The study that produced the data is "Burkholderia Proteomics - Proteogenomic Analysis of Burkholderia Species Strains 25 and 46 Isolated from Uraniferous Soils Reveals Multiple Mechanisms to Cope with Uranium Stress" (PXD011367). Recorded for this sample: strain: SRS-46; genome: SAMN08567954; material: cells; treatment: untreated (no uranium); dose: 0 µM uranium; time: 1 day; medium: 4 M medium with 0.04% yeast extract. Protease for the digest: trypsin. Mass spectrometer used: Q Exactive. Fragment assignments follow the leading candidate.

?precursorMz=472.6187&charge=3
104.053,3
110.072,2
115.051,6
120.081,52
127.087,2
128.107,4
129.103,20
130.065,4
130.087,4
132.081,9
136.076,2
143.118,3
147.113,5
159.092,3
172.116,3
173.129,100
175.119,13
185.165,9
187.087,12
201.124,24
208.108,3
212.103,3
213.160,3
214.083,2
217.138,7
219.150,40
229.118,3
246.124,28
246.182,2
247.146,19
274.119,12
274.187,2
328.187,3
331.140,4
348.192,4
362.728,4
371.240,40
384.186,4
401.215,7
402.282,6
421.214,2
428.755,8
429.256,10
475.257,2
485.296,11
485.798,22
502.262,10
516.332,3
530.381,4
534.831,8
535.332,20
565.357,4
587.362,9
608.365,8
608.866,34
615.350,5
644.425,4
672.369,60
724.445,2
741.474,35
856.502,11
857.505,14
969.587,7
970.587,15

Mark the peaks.
y1 +R (175.12), y2 +V (274.19), y3 +K (402.28), y4 +K (530.38), y5 +N (644.43), y6 +P (741.47), y6++ (371.24), y7 +D (856.50), y7++ (428.76), y8 +I (969.59), y8++ (485.30), y9++ +V (534.83), y10++ +F (608.37), b2 +SL (201.12), b3 +F (348.19), y6-NH3 (724.45), y6-NH3++ (362.73), a2 (173.13), int(VI-CO) (185.17), int(PN) (212.10), int(VI) (213.16), int(FV-CO) (219.15), int(ID) (229.12), int(FV) (247.15), int(VID) (328.19), int(FVID) (475.26), F immonium (120.08)

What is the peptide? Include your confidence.
1) SLFVIDPNKKVR (0.99)

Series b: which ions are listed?
b2 and b3.